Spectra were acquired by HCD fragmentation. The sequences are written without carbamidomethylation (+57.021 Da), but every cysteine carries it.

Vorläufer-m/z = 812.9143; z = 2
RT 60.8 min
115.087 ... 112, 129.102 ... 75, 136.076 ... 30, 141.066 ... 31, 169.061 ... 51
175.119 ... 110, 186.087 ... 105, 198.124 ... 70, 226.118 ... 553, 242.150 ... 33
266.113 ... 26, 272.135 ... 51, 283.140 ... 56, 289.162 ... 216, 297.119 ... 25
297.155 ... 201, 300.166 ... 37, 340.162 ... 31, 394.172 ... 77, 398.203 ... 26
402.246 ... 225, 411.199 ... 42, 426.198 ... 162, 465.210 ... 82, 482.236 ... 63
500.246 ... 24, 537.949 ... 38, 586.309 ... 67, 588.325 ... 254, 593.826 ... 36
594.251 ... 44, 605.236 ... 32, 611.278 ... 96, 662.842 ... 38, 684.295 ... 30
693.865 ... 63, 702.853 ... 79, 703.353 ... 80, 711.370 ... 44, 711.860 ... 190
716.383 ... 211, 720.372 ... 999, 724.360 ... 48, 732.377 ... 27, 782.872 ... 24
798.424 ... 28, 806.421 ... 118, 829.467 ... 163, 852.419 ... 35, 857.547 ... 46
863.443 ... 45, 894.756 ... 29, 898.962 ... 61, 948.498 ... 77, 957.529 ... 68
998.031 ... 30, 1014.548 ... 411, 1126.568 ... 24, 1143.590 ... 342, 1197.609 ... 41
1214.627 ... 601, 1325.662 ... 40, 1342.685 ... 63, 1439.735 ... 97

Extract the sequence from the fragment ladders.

The neutral mass calculated from the precursor m/z 812.9143 and charge 2+ is 1623.814 Da.

y ions: C-terminus first, starting mass water plus a proton (19.018):
y1 175.119: +156.101 = R
y2 289.162: +114.043 = N
y3 402.246: +113.084 = L/I
y4 588.325: +186.079 = W
y5 716.383: +128.058 = Q
y6 829.467: +113.084 = L/I
y7 957.529: +128.062 = Q
y8 1014.548: +57.019 = G
y9 1143.590: +129.042 = E
y10 1214.627: +71.037 = A
y11 1342.685: +128.058 = Q
y12 1439.735: +97.050 = P
Taking the last y ion from MH+ leaves 185.09 = a gap that could be A + N, or G + Q

b ions in order from the N-terminus, measured from a proton (1.007):
b2 186.087: +185.080 = a gap that could be A + N, or G + Q
b3 283.140: +97.053 = P
b4 411.199: +128.059 = Q
b5 482.236: +71.037 = A
b6 611.278: +129.042 = E

Reading, N- to C-terminus: <185.080>PQAEGQLQWLNR (unresolved stretches are given as masses). Each L may be isoleucine.

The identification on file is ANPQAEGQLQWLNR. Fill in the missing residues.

Gap 185.080 -> AN (185.080)
The whole peptide comes to 1623.812 Da, against 1623.814 measured.

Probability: 0.99
Fragment annotation: y12^2 720.372, y10 1214.627, int PQ 226.118, y8 1014.548, y9 1143.590, y4 588.325, y3 402.246, y2 289.162, y5 716.383, int PQA 297.155, y12-NH3^2 711.860, y6 829.467, int PQAE 426.198, y1 175.119, b2 186.087, y12 1439.735, b6 611.278, b5-NH3 465.210, b4-NH3 394.172, int PQ-CO 198.124, y7 957.529, y11 1342.685, b5 482.236, b3 283.140, b2-NH3 169.061, y2-NH3 272.135, y12-H2O^2 711.370, b6-NH3 594.251, b4 411.199, y10-NH3 1197.609, y11-NH3 1325.662, y11-H2O^2 662.842, int QL 242.150, int NPQ 340.162, b3-NH3 266.113, y9-NH3 1126.568